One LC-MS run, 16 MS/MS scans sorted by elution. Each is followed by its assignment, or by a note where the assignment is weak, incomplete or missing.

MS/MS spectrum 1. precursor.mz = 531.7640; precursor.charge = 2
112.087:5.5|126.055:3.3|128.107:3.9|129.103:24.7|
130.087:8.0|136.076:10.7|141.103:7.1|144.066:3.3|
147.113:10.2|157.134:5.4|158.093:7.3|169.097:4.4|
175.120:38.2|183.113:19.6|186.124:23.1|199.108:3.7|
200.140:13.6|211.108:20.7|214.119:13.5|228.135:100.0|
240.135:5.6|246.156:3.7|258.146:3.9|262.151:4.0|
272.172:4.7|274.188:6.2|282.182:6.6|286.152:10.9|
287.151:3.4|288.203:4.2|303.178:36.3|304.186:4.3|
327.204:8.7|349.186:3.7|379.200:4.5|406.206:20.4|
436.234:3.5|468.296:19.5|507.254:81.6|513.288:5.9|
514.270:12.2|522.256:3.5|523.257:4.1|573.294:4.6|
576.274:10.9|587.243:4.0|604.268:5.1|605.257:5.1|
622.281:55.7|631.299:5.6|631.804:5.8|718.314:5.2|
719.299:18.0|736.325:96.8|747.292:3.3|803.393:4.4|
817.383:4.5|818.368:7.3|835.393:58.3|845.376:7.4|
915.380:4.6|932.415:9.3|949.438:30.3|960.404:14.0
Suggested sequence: INVNN[Deamidated]TGSSR - very high
Matched intensity: 68% | Measured neutral mass: 1061.513 Da
Explained peaks: 112.087 [imm R-NH3]; 158.093 [y1-NH3]; 175.120 [y1]; 186.124 [internal-NV-CO]; 200.140 [a2]; 211.108 [b2-NH3]; 214.119 [internal-NV]; 228.135 [b2]; 262.151 [y2]; 327.204 [b3]; 349.186 [y3]; 406.206 [y4]; 507.254 [y5]; 523.257 [parent-NH3^2]; 604.268 [y6-H2O]; 605.257 [y6-NH3]; 622.281 [y6]; 718.314 [y7-H2O]; 719.299 [y7-NH3]; 736.325 [y7]; 817.383 [y8-H2O]; 818.368 [y8-NH3]; 835.393 [y8]; 932.415 [y9-NH3]; 949.438 [y9]

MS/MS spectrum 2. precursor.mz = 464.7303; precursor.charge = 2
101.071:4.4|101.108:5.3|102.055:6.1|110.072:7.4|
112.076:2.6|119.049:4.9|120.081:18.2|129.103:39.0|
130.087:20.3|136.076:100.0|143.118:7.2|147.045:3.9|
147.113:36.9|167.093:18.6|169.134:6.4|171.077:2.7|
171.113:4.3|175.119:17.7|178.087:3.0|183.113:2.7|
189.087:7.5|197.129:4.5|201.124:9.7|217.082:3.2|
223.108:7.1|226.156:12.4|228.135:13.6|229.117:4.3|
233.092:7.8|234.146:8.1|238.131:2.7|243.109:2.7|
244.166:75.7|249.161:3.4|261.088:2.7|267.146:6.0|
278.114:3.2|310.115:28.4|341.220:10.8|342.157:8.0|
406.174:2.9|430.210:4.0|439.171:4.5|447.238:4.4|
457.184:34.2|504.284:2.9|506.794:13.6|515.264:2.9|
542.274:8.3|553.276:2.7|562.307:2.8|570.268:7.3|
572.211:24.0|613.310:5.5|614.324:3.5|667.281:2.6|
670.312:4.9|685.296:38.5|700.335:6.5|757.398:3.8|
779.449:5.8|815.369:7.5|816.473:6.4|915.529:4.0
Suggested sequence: IDFH[Carbamidomethyl]DPK - high
Matched intensity: 48% | Measured neutral mass: 927.446 Da
Explained peaks: 101.108 [imm K]; 110.072 [imm H]; 120.081 [imm F]; 129.103 [y1-H2O]; 130.087 [y1-NH3]; 147.113 [y1]; 201.124 [a2]; 226.156 [y2-H2O]; 229.117 [b2]; 244.166 [y2]; 457.184 [internal-DFH[Carbamidomethyl]]; 542.274 [a4]; 553.276 [y4]; 570.268 [b4]; 572.211 [internal-DFH[Carbamidomethyl]D]; 667.281 [b5-H2O]; 685.296 [b5]; 815.369 [y6]

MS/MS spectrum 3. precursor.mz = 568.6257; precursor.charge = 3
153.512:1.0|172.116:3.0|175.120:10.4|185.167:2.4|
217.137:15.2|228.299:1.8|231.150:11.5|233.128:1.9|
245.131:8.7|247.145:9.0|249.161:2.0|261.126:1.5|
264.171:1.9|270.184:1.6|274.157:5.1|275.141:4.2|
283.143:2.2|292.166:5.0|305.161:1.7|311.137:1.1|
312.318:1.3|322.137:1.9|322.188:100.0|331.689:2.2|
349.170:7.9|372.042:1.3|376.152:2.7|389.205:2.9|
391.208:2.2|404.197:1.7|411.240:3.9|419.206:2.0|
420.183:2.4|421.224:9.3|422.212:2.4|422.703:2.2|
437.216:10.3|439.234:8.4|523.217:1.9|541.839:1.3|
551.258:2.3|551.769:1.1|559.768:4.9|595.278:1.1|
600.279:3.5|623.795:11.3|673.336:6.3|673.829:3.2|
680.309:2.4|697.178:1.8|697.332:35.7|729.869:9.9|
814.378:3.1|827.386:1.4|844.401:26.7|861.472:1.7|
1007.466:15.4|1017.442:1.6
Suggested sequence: MILVGAPEDDRYPAR selected as M+1 - very high
Matched intensity: 19% | Measured neutral mass: 1702.855 Da (M+1 peak)
Explained peaks: 175.120 [y1]; 217.137 [a2]; 245.131 [b2]; 331.689 [y5^2]; 389.205 [y6^2]; 551.258 [y9-NH3^2]; 559.768 [y9^2]; 595.278 [y10^2]; 623.795 [y11^2]; 673.336 [y12^2]; 729.869 [y13^2]

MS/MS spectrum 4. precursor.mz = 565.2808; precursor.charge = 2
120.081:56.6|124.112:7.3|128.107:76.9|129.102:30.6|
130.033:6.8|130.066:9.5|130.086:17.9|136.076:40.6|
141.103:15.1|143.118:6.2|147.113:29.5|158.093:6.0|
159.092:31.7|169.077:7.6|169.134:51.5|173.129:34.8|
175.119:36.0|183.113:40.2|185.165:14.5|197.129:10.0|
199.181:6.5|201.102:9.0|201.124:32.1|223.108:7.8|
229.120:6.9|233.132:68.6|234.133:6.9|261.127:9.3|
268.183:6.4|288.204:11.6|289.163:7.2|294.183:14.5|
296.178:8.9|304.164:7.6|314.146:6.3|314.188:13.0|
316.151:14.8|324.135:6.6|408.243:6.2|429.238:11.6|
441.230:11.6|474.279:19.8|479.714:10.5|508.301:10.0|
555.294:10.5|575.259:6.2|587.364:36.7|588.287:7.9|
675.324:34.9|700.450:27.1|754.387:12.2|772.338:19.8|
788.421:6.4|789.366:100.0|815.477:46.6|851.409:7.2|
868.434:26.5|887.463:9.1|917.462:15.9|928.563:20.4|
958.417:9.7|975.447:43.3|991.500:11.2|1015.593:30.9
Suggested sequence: M[Oxidation]INAQNFFK selected as M+1 - moderate
Measured neutral mass: 1128.547 Da (M+1 peak)
Explained peaks: 120.081 [imm F]; 129.102 [y1-H2O]; 130.086 [y1-NH3]; 147.113 [y1]; 197.129 [b2-CH4SO]; 233.132 [a2]; 261.127 [b2]; 294.183 [y2]; 555.294 [y4]; 754.387 [y6]; 851.409 [y7-NH3]; 868.434 [y7]

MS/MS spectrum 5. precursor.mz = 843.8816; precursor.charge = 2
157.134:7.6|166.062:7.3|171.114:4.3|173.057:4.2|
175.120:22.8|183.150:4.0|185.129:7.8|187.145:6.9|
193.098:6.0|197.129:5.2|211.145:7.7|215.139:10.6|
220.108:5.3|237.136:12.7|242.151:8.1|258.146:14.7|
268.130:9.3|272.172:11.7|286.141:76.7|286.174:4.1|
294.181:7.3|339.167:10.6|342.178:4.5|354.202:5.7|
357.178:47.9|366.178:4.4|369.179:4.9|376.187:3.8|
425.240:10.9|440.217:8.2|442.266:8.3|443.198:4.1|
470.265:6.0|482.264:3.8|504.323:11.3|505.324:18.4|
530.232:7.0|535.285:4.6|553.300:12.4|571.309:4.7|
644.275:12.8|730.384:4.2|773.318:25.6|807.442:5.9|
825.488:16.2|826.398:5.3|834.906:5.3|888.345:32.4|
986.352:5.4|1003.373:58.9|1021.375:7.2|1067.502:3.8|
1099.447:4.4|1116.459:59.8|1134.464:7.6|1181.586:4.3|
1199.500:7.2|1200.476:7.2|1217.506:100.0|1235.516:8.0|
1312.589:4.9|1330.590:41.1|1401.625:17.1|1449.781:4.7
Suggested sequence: DGLALTLDDENSND[Dehydrated]GR - moderate; else DGLALTLDDENS[Dehydrated]NDGR - very low
Measured neutral mass: 1685.749 Da
Explained peaks (top candidate): 157.134 [internal-LA-CO]; 171.114 [internal-GL]; 173.057 [b2]; 175.120 [y1]; 185.129 [internal-LA]; 187.145 [internal-LT-CO]; 197.129 [internal-LT-H2O]; 215.139 [internal-LT]; 242.151 [internal-GLA]; 258.146 [a3]; 268.130 [b3-H2O]; 286.141 [b3]; 286.174 [internal-ALT]; 339.167 [b4-H2O]; 357.178 [b4]; 442.266 [a5]; 443.198 [y4]; 470.265 [b5]; 530.232 [y5]; 553.300 [b6-H2O]; 571.309 [b6]; 644.275 [y6]; 773.318 [y7]; 888.345 [y8]; 986.352 [y9-NH3]; 1003.373 [y9]; 1116.459 [y10]; 1199.500 [y11-H2O]; 1200.476 [y11-NH3]; 1217.506 [y11]; 1312.589 [y12-H2O]; 1330.590 [y12]; 1401.625 [y13]

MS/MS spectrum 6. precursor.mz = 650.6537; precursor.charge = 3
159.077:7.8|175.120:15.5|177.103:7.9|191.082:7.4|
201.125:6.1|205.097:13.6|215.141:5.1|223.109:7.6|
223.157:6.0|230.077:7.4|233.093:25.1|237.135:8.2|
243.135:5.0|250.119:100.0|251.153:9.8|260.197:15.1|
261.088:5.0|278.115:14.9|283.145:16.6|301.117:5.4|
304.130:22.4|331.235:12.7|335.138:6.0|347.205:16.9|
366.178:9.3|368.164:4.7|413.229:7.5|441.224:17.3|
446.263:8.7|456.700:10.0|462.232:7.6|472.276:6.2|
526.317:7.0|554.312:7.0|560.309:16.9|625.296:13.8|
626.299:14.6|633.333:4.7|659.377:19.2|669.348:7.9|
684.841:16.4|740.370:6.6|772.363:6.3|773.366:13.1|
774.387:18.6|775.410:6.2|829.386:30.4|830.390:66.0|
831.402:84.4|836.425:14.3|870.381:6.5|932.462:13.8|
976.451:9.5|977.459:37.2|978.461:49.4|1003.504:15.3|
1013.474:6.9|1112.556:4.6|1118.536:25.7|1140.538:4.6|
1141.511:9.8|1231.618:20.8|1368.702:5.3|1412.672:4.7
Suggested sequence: NYGFVHLDATGDVNDAIK selected as M+1 - very high
Matched intensity: 52% | Measured neutral mass: 1948.939 Da (M+1 peak)
Explained peaks: 159.077 [internal-TG]; 177.103 [internal-GF-CO]; 205.097 [internal-GF]; 223.157 [internal-HL-CO]; 230.077 [internal-ND]; 237.135 [internal-VH]; 250.119 [a2]; 251.153 [internal-HL]; 260.197 [y2]; 261.088 [b2-NH3]; 278.115 [b2]; 301.117 [internal-NDA]; 331.235 [y3]; 335.138 [b3]; 366.178 [internal-HLD]; 368.164 [internal-YGF]; 441.224 [internal-GFVH]; 446.263 [y4]; 560.309 [y5]; 659.377 [y6]; 684.841 [y13^2]; 774.387 [y7]; 831.402 [b7]; 836.425 [y16^2]; 932.462 [y9]; 1003.504 [y10]; 1118.536 [b10]; 1231.618 [y12]; 1368.702 [y13]

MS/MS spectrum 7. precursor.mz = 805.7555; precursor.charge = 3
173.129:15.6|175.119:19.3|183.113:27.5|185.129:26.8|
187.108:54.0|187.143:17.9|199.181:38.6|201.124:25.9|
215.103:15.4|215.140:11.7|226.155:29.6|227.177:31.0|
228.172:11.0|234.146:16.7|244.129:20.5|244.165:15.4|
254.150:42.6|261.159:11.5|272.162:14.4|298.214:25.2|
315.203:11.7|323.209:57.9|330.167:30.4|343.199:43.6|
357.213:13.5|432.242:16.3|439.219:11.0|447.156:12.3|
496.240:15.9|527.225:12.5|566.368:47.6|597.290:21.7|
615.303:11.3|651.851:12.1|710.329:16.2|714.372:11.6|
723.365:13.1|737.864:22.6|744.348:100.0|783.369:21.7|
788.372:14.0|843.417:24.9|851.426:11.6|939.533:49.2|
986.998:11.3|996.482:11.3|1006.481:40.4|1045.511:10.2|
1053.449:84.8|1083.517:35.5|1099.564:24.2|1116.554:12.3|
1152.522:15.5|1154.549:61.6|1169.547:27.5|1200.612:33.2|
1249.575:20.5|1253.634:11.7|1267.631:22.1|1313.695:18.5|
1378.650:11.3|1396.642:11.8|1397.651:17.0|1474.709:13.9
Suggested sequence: IIVKEEVEPPKVPMDYDWAR selected as M+1 - high
Matched intensity: 19% | Measured neutral mass: 2414.245 Da (M+1 peak)
Explained peaks: 175.119 [y1]; 199.181 [a2]; 227.177 [b2]; 432.242 [y3]; 527.225 [y8^2]; 710.329 [y5]; 737.864 [y12^2]; 843.417 [y14-NH3^2]; 1053.449 [y8]; 1152.522 [y9]; 1474.709 [y12]

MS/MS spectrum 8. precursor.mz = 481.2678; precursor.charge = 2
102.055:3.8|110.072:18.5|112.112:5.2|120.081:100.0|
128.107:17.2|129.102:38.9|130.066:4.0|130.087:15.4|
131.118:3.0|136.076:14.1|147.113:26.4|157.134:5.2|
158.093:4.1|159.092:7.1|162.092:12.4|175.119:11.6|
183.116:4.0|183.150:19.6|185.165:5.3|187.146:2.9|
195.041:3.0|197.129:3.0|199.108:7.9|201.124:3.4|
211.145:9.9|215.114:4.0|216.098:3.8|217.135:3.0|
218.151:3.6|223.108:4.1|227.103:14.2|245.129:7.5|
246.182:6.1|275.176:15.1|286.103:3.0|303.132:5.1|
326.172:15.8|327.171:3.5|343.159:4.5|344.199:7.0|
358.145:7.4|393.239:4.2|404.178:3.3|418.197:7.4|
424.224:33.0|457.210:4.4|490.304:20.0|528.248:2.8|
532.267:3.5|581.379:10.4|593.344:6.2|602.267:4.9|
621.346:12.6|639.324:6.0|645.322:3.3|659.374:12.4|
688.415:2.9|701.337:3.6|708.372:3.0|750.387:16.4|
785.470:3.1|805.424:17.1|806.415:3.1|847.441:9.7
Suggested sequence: LPEMPFVK selected as M+1 - very high
Matched intensity: 57% | Measured neutral mass: 960.521 Da (M+1 peak)
Explained peaks: 102.055 [imm E]; 120.081 [imm F]; 129.102 [y1-H2O]; 130.087 [y1-NH3]; 147.113 [y1]; 183.150 [a2]; 199.108 [internal-PE-CO]; 211.145 [b2]; 217.135 [internal-PF-CO]; 227.103 [internal-PE]; 245.129 [internal-PF]; 246.182 [y2]; 344.199 [internal-PFV]; 358.145 [internal-PEM]; 424.224 [y7^2]; 490.304 [y4]; 602.267 [internal-PEMPF]; 621.346 [y5]; 701.337 [internal-PEMPFV]; 750.387 [y6]; 847.441 [y7]

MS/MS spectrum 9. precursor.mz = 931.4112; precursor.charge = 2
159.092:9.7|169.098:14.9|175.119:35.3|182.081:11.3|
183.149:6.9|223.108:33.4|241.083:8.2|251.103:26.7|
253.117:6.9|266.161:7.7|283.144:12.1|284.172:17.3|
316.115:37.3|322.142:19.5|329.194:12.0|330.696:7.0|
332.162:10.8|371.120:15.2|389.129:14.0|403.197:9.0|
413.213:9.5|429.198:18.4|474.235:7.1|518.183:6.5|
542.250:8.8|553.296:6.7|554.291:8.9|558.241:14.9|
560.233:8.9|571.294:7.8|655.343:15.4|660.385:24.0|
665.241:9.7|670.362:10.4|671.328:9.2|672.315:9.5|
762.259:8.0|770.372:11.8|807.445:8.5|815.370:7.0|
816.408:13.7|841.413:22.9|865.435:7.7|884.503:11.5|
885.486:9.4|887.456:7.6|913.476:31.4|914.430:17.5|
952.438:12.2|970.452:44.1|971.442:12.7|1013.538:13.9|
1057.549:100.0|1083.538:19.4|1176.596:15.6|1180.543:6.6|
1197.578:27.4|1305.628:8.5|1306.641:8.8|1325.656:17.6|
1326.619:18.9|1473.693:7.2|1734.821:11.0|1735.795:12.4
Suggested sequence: N[Deamidated]GTDFENIEADLEEHK - very high
Matched intensity: 34% | Measured neutral mass: 1860.808 Da
Explained peaks: 266.161 [y2-H2O]; 284.172 [y2]; 316.115 [internal-EAD]; 371.120 [b4-H2O]; 389.129 [b4]; 413.213 [y3]; 429.198 [internal-IEAD]; 518.183 [b5-H2O]; 542.250 [y4]; 655.343 [y5]; 665.241 [b6]; 762.259 [b7-NH3]; 770.372 [y6]; 841.413 [y7]; 952.438 [y8-H2O]; 970.452 [y8]; 1083.538 [y9]; 1180.543 [y10-NH3]; 1197.578 [y10]; 1326.619 [y11]; 1473.693 [y12]

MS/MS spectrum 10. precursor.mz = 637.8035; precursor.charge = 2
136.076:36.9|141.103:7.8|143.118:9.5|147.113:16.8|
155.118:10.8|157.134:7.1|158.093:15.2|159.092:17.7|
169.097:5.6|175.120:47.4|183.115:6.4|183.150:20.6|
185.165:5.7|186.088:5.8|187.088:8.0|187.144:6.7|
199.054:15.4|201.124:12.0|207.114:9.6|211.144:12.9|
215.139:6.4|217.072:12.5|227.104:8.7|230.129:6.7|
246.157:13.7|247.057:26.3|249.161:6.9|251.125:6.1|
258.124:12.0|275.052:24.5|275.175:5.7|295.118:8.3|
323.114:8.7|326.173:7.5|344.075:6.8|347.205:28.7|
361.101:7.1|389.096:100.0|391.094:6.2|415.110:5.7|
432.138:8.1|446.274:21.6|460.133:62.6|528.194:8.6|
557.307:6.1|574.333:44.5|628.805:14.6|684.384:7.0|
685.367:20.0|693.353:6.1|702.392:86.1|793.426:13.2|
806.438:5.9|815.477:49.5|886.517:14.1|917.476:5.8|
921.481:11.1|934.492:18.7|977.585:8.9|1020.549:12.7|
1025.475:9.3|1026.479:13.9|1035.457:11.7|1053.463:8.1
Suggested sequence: C[Pyro-carbamidomethyl]MNALQQVTAR - moderate
Measured neutral mass: 1273.592 Da
Explained peaks: 158.093 [y1-NH3]; 175.120 [y1]; 183.115 [internal-VT-H2O]; 186.088 [internal-NA]; 201.124 [internal-VT]; 246.157 [y2]; 247.057 [a2]; 275.052 [b2]; 347.205 [y3]; 361.101 [a3]; 389.096 [b3]; 432.138 [a4]; 446.274 [y4]; 460.133 [b4]; 557.307 [y5-NH3]; 574.333 [y5]; 628.805 [parent-H2O^2]; 684.384 [y6-H2O]; 685.367 [y6-NH3]; 702.392 [y6]; 815.477 [y7]; 886.517 [y8]

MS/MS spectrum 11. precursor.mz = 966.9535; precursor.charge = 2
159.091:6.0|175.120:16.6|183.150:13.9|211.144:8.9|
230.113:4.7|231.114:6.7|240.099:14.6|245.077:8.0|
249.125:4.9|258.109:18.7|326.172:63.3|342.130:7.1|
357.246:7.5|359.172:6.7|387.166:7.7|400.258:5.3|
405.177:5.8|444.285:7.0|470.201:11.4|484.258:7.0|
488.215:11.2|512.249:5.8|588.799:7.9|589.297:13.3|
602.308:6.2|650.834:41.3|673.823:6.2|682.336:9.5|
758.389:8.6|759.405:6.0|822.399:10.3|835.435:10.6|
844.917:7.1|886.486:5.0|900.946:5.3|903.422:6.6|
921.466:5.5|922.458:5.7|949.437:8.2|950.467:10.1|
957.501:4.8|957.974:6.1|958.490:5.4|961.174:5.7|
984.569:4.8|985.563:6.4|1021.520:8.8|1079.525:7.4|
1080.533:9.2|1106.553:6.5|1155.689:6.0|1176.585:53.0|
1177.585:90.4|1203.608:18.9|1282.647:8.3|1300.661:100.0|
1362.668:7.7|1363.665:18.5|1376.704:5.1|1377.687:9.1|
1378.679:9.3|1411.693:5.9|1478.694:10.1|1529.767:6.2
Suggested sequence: DEPLDWPGTYHFEAVR selected as M+1 - very high
Matched intensity: 31% | Measured neutral mass: 1931.892 Da (M+1 peak)
Explained peaks: 159.091 [imm W]; 175.120 [y1]; 245.077 [b2]; 342.130 [b3]; 588.799 [y10^2]; 589.297 [y10^2 M+1]; 758.389 [y6]; 921.466 [y7]; 1079.525 [y9]; 1080.533 [y9 M+1]; 1176.585 [y10]; 1177.585 [y10 M+1]; 1362.668 [y11]; 1363.665 [y11 M+1]

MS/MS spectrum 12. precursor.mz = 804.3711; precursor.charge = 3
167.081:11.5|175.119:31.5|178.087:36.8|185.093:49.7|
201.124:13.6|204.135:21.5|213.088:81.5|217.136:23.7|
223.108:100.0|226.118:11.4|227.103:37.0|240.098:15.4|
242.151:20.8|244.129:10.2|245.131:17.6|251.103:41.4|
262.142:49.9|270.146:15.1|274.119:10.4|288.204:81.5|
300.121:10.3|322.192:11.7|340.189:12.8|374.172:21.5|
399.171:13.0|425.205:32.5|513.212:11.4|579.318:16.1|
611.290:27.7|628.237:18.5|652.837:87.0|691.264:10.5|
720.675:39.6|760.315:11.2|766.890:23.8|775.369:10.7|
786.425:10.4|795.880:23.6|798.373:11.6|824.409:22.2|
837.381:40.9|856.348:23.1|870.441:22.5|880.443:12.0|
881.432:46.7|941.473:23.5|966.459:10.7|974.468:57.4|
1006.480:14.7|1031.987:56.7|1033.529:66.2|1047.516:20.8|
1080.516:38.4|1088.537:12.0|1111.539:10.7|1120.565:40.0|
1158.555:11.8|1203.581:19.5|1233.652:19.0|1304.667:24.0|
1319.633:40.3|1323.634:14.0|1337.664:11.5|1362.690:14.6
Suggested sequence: YSPDWNDLDTRPLPEWYDK selected as M+1 - very high
Matched intensity: 45% | Measured neutral mass: 2410.091 Da (M+1 peak)
Explained peaks: 223.108 [a2]; 244.129 [y2-H2O]; 251.103 [b2]; 262.142 [y2]; 300.121 [internal-SPD]; 340.189 [internal-LPE]; 425.205 [y3]; 513.212 [internal-PDWN]; 611.290 [y4]; 628.237 [internal-PDWND]; 652.837 [y10^2]; 720.675 [y17^3]; 766.890 [y12^2]; 798.373 [parent-NH3^3]; 824.409 [y13^2]; 837.381 [y6]; 881.432 [y14^2]; 974.468 [y15^2]; 1031.987 [y16^2]; 1047.516 [y8]; 1080.516 [y17^2]; 1304.667 [y10]

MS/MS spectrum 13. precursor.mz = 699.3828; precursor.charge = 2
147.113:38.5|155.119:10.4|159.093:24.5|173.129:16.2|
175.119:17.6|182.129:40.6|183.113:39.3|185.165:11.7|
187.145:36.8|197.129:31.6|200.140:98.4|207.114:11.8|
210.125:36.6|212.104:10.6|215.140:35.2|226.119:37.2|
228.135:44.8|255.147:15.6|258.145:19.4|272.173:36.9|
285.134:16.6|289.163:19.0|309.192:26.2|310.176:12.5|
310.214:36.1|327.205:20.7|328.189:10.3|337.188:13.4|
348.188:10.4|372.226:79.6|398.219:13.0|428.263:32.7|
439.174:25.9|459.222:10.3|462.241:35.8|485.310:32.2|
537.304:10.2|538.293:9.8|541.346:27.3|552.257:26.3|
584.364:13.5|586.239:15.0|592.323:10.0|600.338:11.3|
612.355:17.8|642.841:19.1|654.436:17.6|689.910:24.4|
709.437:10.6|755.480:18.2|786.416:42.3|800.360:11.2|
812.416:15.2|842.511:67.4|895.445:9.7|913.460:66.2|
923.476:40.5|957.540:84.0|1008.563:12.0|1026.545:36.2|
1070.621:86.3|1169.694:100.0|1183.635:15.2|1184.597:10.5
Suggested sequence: ITLFHWDLPQK - very high
Matched intensity: 39% | Measured neutral mass: 1396.751 Da
Explained peaks: 147.113 [y1]; 159.093 [imm W]; 187.145 [a2]; 197.129 [b2-H2O]; 215.140 [b2]; 258.145 [y2-NH3]; 310.214 [b3-H2O]; 372.226 [y3]; 398.219 [internal-LFH]; 439.174 [internal-HWD]; 462.241 [y7^2]; 485.310 [y4]; 552.257 [internal-HWDL]; 586.239 [internal-FHWD]; 592.323 [y9^2]; 600.338 [y5]; 612.355 [b5]; 642.841 [y10^2]; 786.416 [y6]; 895.445 [b7-H2O]; 913.460 [b7]; 923.476 [y7]; 1026.545 [b8]; 1183.635 [y9]

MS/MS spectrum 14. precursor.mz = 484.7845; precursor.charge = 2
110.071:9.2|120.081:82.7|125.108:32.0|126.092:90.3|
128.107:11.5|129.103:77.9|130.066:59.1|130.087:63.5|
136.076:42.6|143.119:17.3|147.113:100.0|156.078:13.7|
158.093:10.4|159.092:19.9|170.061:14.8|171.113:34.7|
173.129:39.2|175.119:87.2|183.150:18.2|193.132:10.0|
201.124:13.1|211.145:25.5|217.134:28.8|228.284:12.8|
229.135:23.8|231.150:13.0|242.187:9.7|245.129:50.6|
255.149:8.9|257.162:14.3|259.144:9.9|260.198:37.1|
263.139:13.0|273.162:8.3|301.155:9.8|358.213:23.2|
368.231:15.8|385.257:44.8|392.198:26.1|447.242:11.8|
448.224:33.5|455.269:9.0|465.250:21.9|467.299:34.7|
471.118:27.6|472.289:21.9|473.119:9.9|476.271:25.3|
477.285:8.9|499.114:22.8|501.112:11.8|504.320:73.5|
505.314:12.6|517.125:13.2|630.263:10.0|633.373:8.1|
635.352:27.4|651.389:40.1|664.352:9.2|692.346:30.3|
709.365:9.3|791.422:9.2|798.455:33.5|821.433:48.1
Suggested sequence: [Acetyl]-KFFPFLK - high
Matched intensity: 42% | Measured neutral mass: 967.554 Da
Explained peaks: 120.081 [imm F]; 129.103 [y1-H2O]; 130.087 [y1-NH3]; 143.119 [a1]; 147.113 [y1]; 171.113 [b1]; 242.187 [y2-H2O]; 260.198 [y2]; 301.155 [b2-NH3]; 358.213 [internal-PFL]; 392.198 [internal-FFP]; 447.242 [b3-H2O]; 448.224 [b3-NH3]; 465.250 [b3]; 476.271 [parent-NH3^2]; 504.320 [y4]; 651.389 [y5]; 692.346 [b5-NH3]; 798.455 [y6]

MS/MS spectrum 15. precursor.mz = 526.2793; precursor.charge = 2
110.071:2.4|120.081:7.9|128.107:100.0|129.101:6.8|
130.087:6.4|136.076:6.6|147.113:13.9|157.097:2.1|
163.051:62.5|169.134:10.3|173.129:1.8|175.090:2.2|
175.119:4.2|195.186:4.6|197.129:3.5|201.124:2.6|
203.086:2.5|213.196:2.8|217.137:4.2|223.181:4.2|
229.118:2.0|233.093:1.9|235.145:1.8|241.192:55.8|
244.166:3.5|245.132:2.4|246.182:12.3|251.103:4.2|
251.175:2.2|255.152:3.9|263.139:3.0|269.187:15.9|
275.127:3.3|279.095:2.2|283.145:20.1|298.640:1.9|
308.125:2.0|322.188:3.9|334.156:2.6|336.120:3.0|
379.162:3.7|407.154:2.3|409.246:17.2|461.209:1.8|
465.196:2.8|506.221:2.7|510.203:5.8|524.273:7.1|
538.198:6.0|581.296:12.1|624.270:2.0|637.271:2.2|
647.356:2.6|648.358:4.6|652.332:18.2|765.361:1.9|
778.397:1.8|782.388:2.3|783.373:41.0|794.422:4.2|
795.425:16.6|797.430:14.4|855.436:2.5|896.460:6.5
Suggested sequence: no peptide assigned
Measured neutral mass: 1050.544 Da

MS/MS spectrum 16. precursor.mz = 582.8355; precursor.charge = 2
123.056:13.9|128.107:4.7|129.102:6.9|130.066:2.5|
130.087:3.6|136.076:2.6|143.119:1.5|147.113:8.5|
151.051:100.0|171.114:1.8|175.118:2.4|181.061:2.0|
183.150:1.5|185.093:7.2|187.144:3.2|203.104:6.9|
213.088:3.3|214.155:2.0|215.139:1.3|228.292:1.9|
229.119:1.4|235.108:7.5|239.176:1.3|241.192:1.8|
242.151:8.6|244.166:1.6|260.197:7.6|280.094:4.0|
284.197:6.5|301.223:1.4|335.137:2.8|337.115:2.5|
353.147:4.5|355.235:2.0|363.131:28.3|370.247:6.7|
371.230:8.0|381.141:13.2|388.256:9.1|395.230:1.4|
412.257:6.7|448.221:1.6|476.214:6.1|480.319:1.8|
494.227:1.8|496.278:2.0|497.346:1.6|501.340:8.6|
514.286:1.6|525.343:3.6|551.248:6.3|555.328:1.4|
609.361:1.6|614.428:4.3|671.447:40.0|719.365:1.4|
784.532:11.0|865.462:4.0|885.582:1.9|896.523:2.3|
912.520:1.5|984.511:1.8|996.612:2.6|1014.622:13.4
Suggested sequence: no peptide assigned
Measured neutral mass: 1163.656 Da

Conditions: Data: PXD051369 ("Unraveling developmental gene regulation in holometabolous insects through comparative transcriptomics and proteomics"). Sample organism: Bombyx mori. The sample: material: whole animal; time: pupa, day 3 post-pupation; stage: pupa. The protease used was trypsin. Tandem mass spectra were obtained on Orbitrap Exploris 480 by means of HCD fragmentation.